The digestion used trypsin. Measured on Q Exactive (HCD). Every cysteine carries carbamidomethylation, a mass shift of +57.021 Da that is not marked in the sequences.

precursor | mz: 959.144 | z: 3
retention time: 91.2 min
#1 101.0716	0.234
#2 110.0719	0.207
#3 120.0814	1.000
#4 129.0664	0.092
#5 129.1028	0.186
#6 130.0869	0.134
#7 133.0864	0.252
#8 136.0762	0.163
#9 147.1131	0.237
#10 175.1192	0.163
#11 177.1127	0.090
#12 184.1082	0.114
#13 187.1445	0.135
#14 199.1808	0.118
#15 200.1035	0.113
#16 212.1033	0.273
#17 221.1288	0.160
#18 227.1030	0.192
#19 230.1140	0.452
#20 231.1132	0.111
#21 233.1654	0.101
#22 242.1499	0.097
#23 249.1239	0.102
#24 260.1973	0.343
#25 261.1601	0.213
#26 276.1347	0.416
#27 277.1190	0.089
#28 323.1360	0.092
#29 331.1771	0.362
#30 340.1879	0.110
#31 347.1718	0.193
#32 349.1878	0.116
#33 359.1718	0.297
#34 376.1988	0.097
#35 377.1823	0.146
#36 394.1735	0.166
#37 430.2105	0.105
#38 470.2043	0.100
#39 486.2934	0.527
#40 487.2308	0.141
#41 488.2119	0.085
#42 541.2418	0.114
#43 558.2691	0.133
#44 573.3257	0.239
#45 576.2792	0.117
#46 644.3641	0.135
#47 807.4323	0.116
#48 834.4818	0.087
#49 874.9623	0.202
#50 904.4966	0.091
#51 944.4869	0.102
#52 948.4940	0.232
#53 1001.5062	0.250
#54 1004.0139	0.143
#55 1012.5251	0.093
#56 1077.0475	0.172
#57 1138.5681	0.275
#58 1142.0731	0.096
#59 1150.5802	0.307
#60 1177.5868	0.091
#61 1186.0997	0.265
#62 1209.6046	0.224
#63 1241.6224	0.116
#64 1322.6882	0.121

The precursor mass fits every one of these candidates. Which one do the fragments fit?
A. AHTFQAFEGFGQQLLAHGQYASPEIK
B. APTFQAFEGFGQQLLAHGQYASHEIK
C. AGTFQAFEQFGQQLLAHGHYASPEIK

Best fit: C
b and y ions matched to peaks: 6 for A, 2 for B and 21 for C.

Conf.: confident
Peaks accounted for:
101.0716 a2
110.0719 H immonium
120.0814 F immonium
129.0664 b2
129.1028 y1-H2O
130.0869 y1-NH3
136.0762 Y immonium
147.1131 y1
200.1035 int. QA
212.1033 b3-H2O
221.1288 int. TF-CO
227.1030 int. PE
230.1140 b3
231.1132 int. TF-H2O
242.1499 int. QL
249.1239 int. TF
260.1973 y2
276.1347 int. FQ
277.1190 int. FE
340.1879 int. PEI
347.1718 int. FQA
349.1878 a4
359.1718 b4-H2O
377.1823 b4
486.2934 y4
487.2308 b5-H2O
488.2119 b5-NH3
558.2691 b6-H2O
573.3257 y5
576.2792 b6
644.3641 y6
807.4323 y7
874.9623 y16(2+)
944.4869 y8
948.4940 y17(2+)
1001.5062 y9
1004.0139 y18-NH3(2+)
1012.5251 y18(2+)
1077.0475 y19(2+)
1138.5681 y10
1142.0731 y20-NH3(2+)
1150.5802 y20(2+)
1177.5868 y21-NH3(2+)
1186.0997 y21(2+)
1209.6046 y11
1241.6224 y22-NH3(2+)
1322.6882 y12